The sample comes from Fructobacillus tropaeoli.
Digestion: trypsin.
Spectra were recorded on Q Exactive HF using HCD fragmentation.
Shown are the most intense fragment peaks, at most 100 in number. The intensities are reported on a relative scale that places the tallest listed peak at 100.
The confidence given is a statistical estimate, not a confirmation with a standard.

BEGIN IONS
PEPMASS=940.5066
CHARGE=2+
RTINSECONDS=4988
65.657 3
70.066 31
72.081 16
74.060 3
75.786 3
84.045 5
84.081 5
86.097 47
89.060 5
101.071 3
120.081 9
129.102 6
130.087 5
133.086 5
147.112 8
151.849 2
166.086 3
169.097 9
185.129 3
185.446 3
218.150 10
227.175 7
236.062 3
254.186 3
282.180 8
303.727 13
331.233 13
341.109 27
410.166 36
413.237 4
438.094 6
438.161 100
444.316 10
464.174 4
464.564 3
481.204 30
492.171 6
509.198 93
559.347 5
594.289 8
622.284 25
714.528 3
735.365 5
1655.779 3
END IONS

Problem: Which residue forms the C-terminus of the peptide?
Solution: Lysine (K).

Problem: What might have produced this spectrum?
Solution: (-17.03)-QDNPAIILADTSVDILAK
Estimated confidence: very strong

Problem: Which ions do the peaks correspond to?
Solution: 438.16 b4, 509.20 b5, 86.10 imm(L/I), 410.17 a4, 70.07 imm(P), 481.20 a5, 341.11 b3, 622.28 b6, 72.08 imm(V), 331.23 y3, 444.32 y4, 218.15 y2, 169.10 internal PA, 147.11 y1, 594.29 a6, 282.18 internal PAI, 227.18 internal II, 492.17 b5-NH3, 129.10 y1-H2O, 84.08 imm(K-NH3), 559.35 y5, 130.09 y1-NH3, 84.05 a1, 735.37 b7, 413.24 internal ILAD, 185.13 internal AI, 101.07 imm(Q), 74.06 imm(T)